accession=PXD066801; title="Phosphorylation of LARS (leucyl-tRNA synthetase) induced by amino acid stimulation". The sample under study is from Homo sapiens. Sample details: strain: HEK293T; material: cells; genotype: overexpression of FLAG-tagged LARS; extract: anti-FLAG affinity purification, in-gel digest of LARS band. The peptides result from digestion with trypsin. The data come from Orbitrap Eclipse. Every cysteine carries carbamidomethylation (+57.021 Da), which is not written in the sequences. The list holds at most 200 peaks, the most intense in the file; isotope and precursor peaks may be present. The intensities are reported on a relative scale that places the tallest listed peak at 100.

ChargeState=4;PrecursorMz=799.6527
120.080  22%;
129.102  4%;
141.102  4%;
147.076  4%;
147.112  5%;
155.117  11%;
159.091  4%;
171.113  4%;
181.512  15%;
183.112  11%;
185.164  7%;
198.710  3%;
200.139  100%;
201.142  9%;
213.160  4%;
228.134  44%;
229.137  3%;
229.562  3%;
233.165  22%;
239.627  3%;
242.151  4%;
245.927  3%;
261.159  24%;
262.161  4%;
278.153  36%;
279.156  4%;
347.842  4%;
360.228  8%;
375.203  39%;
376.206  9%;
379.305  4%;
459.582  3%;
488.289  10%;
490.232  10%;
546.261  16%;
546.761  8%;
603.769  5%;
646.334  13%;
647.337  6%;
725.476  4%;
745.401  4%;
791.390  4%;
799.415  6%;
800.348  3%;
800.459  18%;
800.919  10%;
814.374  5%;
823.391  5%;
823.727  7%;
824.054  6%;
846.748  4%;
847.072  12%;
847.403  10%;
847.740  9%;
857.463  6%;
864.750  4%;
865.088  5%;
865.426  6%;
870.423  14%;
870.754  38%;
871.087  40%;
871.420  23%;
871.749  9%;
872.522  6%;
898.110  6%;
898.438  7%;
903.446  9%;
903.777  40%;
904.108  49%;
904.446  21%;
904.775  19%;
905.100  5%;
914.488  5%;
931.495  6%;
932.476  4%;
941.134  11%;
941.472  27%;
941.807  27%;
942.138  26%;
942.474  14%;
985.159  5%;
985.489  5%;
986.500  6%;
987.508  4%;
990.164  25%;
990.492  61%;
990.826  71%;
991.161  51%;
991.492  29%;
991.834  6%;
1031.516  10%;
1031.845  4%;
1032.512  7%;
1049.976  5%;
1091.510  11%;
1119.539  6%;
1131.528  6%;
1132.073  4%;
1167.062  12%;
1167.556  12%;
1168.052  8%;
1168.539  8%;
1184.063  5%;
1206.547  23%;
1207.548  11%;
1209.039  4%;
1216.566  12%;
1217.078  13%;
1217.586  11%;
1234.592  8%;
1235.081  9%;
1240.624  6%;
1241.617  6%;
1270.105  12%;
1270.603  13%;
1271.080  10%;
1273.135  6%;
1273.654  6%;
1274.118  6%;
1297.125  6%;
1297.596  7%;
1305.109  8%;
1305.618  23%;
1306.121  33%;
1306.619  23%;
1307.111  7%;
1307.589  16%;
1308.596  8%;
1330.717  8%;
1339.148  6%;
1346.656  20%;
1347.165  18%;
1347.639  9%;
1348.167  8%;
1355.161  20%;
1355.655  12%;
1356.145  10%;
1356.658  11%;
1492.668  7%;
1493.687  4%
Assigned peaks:
147.11: y1
278.15: y2
490.23: y4
646.33: y5
745.40: y6
931.50: y7
1091.51: y8
546.26: y8++
846.75: y21+++
1305.11: y22++
870.42: y22+++
903.45: y23+++
941.13: y24+++
990.16: y25+++
228.13: b2
375.20: b3
488.29: b4
129.10: y1-H2O
200.14: a2
242.15: int VAA
360.23: int FLV
120.08: imm. F
159.09: imm. W
201.14: a2 isotope
229.14: b2 isotope
279.16: y2 isotope
376.21: b3 isotope
546.76: y8++ isotope
647.34: y5 isotope
870.75: y22+++ isotope
871.09: y22+++ 2nd isotope
871.42: y22+++ 3rd isotope
941.47: y24+++ isotope
941.81: y24+++ 2nd isotope
942.14: y24+++ 3rd isotope
990.49: y25+++ isotope
990.83: y25+++ 2nd isotope
991.16: y25+++ 3rd isotope
1305.62: y22++ isotope
1306.12: y22++ 2nd isotope
1306.62: y22++ 3rd isotope
Top hit: NIFLVAATLRPETMFGQTNCWVRPDMK
Match probability: 90%
Mods: only the fixed ones | Monoisotopic mass: 3194.5828 Da | Explained intensity: 49% | Protein: Leucine--tRNA ligase, cytoplasmic (LARS1, Q9P2J5) | Protein's organism: Homo sapiens | Precursor neutral mass: 3194.582 Da